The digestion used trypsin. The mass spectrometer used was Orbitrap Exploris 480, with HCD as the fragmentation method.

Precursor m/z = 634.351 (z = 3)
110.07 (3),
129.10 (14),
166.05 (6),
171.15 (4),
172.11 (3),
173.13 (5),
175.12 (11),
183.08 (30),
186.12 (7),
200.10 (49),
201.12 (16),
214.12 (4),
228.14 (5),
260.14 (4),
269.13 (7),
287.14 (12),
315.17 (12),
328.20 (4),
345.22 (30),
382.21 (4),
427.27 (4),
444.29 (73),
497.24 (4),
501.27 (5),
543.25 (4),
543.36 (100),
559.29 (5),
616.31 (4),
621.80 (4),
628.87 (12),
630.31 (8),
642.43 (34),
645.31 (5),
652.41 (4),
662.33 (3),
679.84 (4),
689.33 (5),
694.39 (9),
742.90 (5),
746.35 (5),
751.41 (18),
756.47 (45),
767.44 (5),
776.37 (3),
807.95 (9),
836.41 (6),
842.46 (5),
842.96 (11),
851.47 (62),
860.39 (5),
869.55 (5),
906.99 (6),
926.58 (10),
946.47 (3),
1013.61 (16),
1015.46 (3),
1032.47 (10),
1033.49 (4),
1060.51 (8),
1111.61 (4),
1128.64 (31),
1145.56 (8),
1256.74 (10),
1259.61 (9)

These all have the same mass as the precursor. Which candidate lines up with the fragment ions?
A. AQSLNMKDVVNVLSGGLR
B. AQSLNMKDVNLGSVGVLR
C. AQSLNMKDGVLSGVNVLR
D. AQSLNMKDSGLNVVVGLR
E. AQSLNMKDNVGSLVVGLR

(D)
Matched b and y ion counts: 13 for A, 15 for B, 12 for C, 24 for D and 16 for E.

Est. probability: 99%
Fragment matches:
172.11 → a2
173.13 → int SL-CO
175.12 → y1
183.08 → b2-NH3
186.12 → int NV-CO
200.10 → b2
201.12 → int SL
214.12 → int NV
228.14 → int LN
260.14 → int MK
269.13 → b3-H2O
287.14 → b3
315.17 → int SLN
328.20 → y3-NH3
345.22 → y3
382.21 → b4-H2O
427.27 → y4-NH3
444.29 → y4
497.24 → b5-NH3
543.36 → y5
621.80 → b12-NH3++
628.87 → y12++
630.31 → b12++
642.43 → y6
645.31 → b6
679.84 → b13++
694.39 → y13++
742.90 → y14-NH3++
751.41 → y14++
756.47 → y7
807.95 → y15++
842.46 → y16-H2O++
842.96 → y16-NH3++
851.47 → y16++
869.55 → y8
906.99 → y17-NH3++
926.58 → y9
1013.61 → y10
1015.46 → b10-NH3
1032.47 → b10
1111.61 → y11-NH3
1128.64 → y11
1145.56 → b11
1256.74 → y12
1259.61 → b12